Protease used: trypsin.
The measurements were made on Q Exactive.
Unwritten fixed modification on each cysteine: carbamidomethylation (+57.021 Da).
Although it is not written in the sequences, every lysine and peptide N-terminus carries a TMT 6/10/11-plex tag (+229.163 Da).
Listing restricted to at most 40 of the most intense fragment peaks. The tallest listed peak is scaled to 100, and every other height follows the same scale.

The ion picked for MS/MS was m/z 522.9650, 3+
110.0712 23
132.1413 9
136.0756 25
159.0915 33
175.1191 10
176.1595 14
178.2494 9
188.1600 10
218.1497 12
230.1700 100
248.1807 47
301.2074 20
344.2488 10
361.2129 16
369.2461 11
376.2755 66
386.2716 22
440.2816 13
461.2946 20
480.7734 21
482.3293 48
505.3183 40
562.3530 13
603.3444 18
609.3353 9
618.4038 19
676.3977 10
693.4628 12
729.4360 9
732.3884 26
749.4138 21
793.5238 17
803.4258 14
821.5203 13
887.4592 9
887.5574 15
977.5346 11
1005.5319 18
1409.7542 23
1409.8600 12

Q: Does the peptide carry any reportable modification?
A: None to report.

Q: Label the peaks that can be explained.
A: y1+ (376.2755), y2+ (562.3530), y3+ (676.3977), b1+ (301.2074), b4+ (749.4138), b7+ (1005.5319), b2-NH3+ (440.2816), b3-NH3+ (603.3444), b4-NH3+ (732.3884), b5-NH3+ (803.4258), a7+ (977.5346), imm Y (136.0756), imm W (159.0915), tag ion (230.1700)

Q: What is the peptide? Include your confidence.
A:
#1 ARYEAANWK (confidence 0.99)

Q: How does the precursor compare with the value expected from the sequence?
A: With a calculated m/z of 522.9646, the error comes to +0.7 ppm.

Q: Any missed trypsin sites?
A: Cleavage did not occur after R2; the total is 1.

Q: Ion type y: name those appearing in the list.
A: y1, y2 and y3.

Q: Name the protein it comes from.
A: Proteasome subunit alpha type-6 (PSMA6, P60900), residues 94 to 102.